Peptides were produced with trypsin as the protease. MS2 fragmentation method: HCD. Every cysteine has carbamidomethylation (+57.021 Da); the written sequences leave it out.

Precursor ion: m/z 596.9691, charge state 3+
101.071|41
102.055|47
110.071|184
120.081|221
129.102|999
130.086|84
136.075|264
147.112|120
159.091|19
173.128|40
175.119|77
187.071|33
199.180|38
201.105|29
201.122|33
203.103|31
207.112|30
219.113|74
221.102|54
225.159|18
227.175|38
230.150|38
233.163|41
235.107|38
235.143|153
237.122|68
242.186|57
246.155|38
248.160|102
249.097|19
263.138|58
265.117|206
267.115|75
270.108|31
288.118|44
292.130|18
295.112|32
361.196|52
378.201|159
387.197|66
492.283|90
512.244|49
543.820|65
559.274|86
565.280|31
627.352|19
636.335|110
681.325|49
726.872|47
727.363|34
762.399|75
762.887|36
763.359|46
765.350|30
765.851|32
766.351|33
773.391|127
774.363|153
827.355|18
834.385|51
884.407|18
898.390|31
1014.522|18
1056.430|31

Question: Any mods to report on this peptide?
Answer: No, nothing to report.

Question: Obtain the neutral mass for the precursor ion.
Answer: Multiplying (m/z − 1.00728) by 3 gives a neutral mass of 1787.885 Da.

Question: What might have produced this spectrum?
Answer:
  LKGETMDLQHGSPFTK (99%)

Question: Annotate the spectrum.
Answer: y1+ +K (147.112), y2+ +T (248.160), y4+ +PF (492.283), y6+ +GS (636.335), y7+ +H (773.391), y7++ (387.197), y9+ +LQ (1014.522), y10++ +D (565.280), y12++ +TM (681.325), y14++ +GE (774.363), y15+++ +K (559.274), b2+ +LK (242.186), y1-H2O+ (129.102), y1-NH3+ (130.086), y2-H2O+ (230.150), y3-NH3+ (378.201), y14-H2O++ (765.350), y14-NH3++ (765.851), b2-NH3+ (225.159), internal-GET-H2O (270.108), internal-GET (288.118), immonium Q (101.071), immonium E (102.055), immonium H (110.071), immonium F (120.081), y14-NH3++ iso1 (766.351)